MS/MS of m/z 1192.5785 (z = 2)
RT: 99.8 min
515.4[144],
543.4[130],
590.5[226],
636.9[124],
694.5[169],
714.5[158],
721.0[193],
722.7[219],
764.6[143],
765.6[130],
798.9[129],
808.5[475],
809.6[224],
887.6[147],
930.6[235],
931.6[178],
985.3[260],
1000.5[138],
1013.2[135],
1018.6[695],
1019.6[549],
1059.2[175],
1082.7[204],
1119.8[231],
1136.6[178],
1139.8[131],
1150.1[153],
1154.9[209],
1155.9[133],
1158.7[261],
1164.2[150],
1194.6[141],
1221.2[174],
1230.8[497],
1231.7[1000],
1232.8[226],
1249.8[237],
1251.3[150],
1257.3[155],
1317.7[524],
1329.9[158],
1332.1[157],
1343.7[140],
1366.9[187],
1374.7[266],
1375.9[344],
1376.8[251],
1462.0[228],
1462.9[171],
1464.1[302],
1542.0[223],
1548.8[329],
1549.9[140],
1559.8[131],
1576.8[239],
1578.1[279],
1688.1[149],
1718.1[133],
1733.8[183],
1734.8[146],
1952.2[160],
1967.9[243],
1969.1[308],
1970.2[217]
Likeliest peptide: GFLVSFGQSSGSPDPISM[Oxidation]GDLAAK
Chance of being right: 80%
Could also be: GFLVSFGQSSGSPDPISMGDLASK - 10%
More than one peptide fits the precursor and some of the fragments.
Fragment ions for the leading candidate: y8+ at 808.5, y8+ iso1 at 809.6, y10-H2O+ at 1000.5, y10+ at 1018.6, y10+ iso1 at 1019.6, b12-H2O+ at 1136.6, y23++ at 1164.2, y12+ at 1230.8, y13+ at 1317.7, y14+ at 1374.7, y16+ at 1548.8, y16+ iso1 at 1549.9, b16-NH3+ at 1559.8, b16+ at 1576.8, y18+ at 1733.8, y18+ iso1 at 1734.8, y20+ at 1967.9, y20+ iso1 at 1969.1

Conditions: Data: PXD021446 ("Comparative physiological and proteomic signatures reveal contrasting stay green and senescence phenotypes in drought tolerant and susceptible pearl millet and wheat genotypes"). Species in the dataset: Triticum aestivum and [Pennisetum] glaucum subsp. monodii. Comparative physiological and proteomic study of drought stress responses in drought-tolerant and susceptible genotypes of pearl millet (843-22B, ICTP8203) and wheat (White Fife, TRI 5630). Roots, leaves and seeds were collected from well-watered control and drought-stressed plants with four biological replicates per condition to define stay-green and senescence proteome signatures. Sample details: extract: total protein, SDS-PAGE pre-fractionated, in-gel tryptic digest. The enzyme used for digestion was trypsin. The peptide ions were fragmented by CID; the mass spectrometer was LTQ Orbitrap Elite. Fragments were measured at unit resolution, so match them within 0.5 m/z.